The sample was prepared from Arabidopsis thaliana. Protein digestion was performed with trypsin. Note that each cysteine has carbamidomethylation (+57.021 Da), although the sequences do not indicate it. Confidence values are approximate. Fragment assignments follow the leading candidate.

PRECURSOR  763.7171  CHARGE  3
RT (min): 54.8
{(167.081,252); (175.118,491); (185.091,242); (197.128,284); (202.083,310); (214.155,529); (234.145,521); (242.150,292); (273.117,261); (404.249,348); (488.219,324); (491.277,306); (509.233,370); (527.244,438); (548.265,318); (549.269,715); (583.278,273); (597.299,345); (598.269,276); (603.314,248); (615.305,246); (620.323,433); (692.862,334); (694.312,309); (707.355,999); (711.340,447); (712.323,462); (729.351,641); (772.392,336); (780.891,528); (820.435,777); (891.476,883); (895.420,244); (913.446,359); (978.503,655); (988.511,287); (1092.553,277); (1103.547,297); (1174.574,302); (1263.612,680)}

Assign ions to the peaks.
y2 234.145; y4 404.249; y5 491.277; y6 620.323; y7 707.355; y8 820.435; y9 891.476; y10 978.503; y11 1092.553; y13 1263.612; y16^2+ 780.891; b2 242.150; b6 615.305; b7 729.351; b9 913.446; y16-NH3^2+ 772.392; b5-NH3 527.244; b6-H2O 597.299; b7-H2O 711.340; b7-NH3 712.323; b9-H2O 895.420; a2 214.155; internal PS-H2O 167.081; internal PS 185.091; internal SN 202.083; internal NSA 273.117; internal PSLGNN 583.278

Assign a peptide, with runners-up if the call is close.
#1 QLSNTANPSLGNNSALSESGLSK, probability 99%

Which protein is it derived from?
Transducin/WD40 repeat-like superfamily protein (TWD40-2, F4KIH8), residues 434 to 456 (not unique: other genes encoding it, 6).

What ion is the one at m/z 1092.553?
m/z 1092.553 is assigned as y11, that is, the last 11 residues (NSALSESGLSK), charge 1+.

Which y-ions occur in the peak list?
y2, y4, y5, y6, y7, y8, y9, y10, y11, y13 and y16.

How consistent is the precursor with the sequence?
By calculation the m/z is 763.7154, which means an error of +2.2 ppm.